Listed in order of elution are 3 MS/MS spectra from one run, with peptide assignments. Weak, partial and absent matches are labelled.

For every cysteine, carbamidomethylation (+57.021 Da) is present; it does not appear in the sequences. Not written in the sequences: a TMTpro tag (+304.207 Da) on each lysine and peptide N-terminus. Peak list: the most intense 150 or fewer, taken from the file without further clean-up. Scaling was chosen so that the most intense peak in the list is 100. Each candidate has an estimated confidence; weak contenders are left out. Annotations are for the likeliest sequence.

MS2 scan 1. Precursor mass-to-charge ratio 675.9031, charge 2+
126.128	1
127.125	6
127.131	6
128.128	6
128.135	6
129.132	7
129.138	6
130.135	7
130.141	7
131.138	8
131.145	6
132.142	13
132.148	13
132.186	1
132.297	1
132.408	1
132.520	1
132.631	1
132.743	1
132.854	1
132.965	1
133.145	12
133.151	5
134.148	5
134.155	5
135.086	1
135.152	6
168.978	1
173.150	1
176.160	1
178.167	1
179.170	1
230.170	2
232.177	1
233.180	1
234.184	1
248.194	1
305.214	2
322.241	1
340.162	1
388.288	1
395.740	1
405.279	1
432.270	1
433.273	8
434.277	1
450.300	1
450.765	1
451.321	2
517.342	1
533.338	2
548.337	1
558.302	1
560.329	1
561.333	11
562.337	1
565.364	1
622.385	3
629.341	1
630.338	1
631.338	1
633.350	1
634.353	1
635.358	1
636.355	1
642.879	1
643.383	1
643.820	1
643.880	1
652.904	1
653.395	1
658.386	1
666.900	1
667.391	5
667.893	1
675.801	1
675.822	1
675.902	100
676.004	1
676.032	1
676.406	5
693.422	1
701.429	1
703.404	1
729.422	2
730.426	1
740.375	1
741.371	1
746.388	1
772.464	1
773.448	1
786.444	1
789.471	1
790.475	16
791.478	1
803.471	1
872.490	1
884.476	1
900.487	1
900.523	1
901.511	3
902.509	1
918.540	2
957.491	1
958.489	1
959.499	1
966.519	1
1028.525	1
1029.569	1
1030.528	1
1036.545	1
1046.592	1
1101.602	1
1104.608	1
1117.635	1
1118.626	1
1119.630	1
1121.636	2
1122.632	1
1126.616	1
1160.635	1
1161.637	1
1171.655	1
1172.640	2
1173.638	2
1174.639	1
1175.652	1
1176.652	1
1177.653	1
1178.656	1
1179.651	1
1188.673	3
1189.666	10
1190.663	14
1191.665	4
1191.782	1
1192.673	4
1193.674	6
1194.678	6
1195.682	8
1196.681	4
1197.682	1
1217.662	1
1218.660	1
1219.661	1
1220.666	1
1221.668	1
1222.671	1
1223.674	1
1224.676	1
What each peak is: 451.321 [y_1 +K], 565.364 [y_2 +N], 622.385 [y_3 +G], 693.422 [y_4 +A], 790.475 [y_5 +P], 395.740 [y_5^2], 918.540 [y_6 +Q], 433.273 [b_1 +Q], 561.333 [b_2 +Q], 658.386 [b_3 +P], 729.422 [b_4 +A], 786.444 [b_5 +G], 900.487 [b_6 +N], 548.337 [y_2-17], 773.448 [y_5-17], 901.511 [y_6-17], 405.279 [a_1], 533.338 [a_2], 701.429 [a_4], 872.490 [a_6], 666.900 [precursor-18^2], 667.391 [precursor-17^2], 675.902 [precursor^2], 340.162 [PAGN internal], 305.214 [cleaved tag], 126.128 [reporter], 127.125 [reporter], 127.131 [reporter], 128.128 [reporter], 128.135 [reporter], 129.132 [reporter], 129.138 [reporter], 130.135 [reporter], 130.141 [reporter], 131.138 [reporter], 131.145 [reporter], 132.142 [reporter], 132.148 [reporter], 133.145 [reporter], 133.151 [reporter], 134.148 [reporter], 134.155 [reporter], 135.152 [reporter], 434.277 [b_1 M+1], 562.337 [b_2 M+1], 667.893 [precursor-17^2 M+1], 676.406 [precursor^2 M+1], 730.426 [b_4 M+1], 791.478 [y_5 M+1], 902.509 [y_6-17 M+1]
Putative peptide: QQPAGNK, 99%
PTMs: only the fixed ones
Source protein: Adenylyl cyclase-associated protein 1 (Cap1, P40124)
Order taken from the database: none

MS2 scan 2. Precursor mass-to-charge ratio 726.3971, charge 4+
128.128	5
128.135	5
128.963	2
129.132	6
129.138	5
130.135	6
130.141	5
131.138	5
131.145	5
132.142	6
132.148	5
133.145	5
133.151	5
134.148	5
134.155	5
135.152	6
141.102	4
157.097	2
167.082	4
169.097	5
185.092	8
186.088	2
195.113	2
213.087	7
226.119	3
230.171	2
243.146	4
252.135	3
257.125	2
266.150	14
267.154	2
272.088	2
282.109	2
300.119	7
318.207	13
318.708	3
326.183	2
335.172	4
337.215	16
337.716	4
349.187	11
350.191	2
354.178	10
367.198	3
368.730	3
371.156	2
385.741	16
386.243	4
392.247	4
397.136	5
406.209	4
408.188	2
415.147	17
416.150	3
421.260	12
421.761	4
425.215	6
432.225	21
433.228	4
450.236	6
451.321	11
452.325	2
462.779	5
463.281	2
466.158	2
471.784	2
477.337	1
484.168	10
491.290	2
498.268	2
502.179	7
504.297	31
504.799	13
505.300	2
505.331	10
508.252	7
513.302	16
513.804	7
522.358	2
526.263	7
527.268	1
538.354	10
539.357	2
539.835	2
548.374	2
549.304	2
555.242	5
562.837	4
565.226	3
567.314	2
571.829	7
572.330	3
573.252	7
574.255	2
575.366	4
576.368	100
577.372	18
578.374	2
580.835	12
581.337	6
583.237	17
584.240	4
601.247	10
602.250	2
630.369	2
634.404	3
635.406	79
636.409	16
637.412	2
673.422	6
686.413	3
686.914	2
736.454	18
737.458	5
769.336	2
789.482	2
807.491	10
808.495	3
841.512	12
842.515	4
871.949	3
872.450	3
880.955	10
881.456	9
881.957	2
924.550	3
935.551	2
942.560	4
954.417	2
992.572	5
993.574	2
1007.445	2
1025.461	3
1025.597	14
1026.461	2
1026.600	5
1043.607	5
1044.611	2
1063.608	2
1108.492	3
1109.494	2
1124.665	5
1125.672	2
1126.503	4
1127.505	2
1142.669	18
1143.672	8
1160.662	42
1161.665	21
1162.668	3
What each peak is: 451.321 [y_1 +K], 548.374 [y_2 +P], 635.406 [y_3 +S], 318.207 [y_3^2], 1025.597 [y_6 +YNL], 513.302 [y_6^2], 1124.665 [y_7 +V], 562.837 [y_7^2], 392.247 [b_1 +S], 504.297 [y_6-18^2], 128.128 [reporter], 128.135 [reporter], 129.132 [reporter], 129.138 [reporter], 130.135 [reporter], 130.141 [reporter], 131.138 [reporter], 131.145 [reporter], 132.142 [reporter], 132.148 [reporter], 133.145 [reporter], 133.151 [reporter], 134.148 [reporter], 134.155 [reporter], 135.152 [reporter], 318.708 [y_3^2 M+1], 452.325 [y_1 M+1], 504.799 [y_6-18^2 M+1], 505.300 [y_6-18^2 M+2], 513.804 [y_6^2 M+1], 636.409 [y_3 M+1], 637.412 [y_3 M+2], 1026.600 [y_6 M+1], 1125.672 [y_7 M+1]
Putative peptide: SFLDSRHLDHYTVYNLSPK at M+2, 55%; none of these, 45%

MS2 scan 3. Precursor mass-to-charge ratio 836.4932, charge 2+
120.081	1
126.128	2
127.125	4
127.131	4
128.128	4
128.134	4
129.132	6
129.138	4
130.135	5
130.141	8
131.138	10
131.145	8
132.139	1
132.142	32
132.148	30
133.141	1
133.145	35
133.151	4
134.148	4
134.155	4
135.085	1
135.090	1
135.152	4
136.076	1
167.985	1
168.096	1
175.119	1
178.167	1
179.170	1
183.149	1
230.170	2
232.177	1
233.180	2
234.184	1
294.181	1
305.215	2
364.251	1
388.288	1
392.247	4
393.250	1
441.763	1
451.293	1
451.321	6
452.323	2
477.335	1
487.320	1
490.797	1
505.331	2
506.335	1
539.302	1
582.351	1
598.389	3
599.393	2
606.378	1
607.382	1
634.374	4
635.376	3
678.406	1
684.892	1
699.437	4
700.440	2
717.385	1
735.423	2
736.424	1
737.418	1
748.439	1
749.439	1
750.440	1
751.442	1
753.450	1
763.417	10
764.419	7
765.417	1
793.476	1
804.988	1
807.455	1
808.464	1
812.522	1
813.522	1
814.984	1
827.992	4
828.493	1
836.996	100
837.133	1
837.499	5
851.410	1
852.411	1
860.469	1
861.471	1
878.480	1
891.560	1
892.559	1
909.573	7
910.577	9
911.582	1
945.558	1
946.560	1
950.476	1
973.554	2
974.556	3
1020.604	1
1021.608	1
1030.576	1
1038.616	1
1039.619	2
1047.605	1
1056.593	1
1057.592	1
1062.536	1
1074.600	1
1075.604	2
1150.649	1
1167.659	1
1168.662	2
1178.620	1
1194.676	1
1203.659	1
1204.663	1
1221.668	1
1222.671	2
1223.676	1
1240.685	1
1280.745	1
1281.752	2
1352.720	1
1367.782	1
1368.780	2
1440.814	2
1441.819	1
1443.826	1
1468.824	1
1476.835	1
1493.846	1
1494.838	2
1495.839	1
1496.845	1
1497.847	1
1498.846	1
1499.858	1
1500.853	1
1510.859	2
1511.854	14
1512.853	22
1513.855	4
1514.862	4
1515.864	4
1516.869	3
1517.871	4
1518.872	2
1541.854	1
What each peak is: 451.321 [y_1 +K], 598.389 [y_2 +F], 699.437 [y_3 +T], 812.522 [y_4 +L], 909.573 [y_5 +P], 1038.616 [y_6 +E], 1167.659 [y_7 +E], 1280.745 [y_8 +L], 392.247 [b_1 +S], 505.331 [b_2 +L], 634.374 [b_3 +E], 763.417 [b_4 +E], 860.469 [b_5 +P], 973.554 [b_6 +L], 1074.600 [b_7 +T], 1221.668 [b_8 +F], 891.560 [y_5-18], 1020.604 [y_6-18], 487.320 [b_2-18], 1056.593 [b_7-18], 1203.659 [b_8-18], 364.251 [a_1], 477.335 [a_2], 606.378 [a_3], 735.423 [a_4], 945.558 [a_6], 120.081 [imm(F)], 305.215 [cleaved tag], 126.128 [reporter], 127.125 [reporter], 127.131 [reporter], 128.128 [reporter], 128.134 [reporter], 129.132 [reporter], 129.138 [reporter], 130.135 [reporter], 130.141 [reporter], 131.138 [reporter], 131.145 [reporter], 132.139 [reporter], 132.142 [reporter], 132.148 [reporter], 133.141 [reporter], 133.145 [reporter], 133.151 [reporter], 134.148 [reporter], 134.155 [reporter], 135.152 [reporter], 393.250 [b_1 M+1], 452.323 [y_1 M+1], 506.335 [b_2 M+1], 599.393 [y_2 M+1], 607.382 [a_3 M+1], 635.376 [b_3 M+1], 700.440 [y_3 M+1], 736.424 [a_4 M+1], 764.419 [b_4 M+1], 765.417 [b_4 M+2], 861.471 [b_5 M+1]
Putative peptide: SLEEPLTFK, 99%
PTMs: only the fixed ones
Source protein: Brefeldin A-inhibited guanine nucleotide-exchange protein 3 (Arfgef3, Q3UGY8)
Order taken from the database: none

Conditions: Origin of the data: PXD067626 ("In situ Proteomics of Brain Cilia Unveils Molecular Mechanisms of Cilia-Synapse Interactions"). Sample organism: Mus musculus. The digesting enzyme was trypsin. Fragmented using HCD.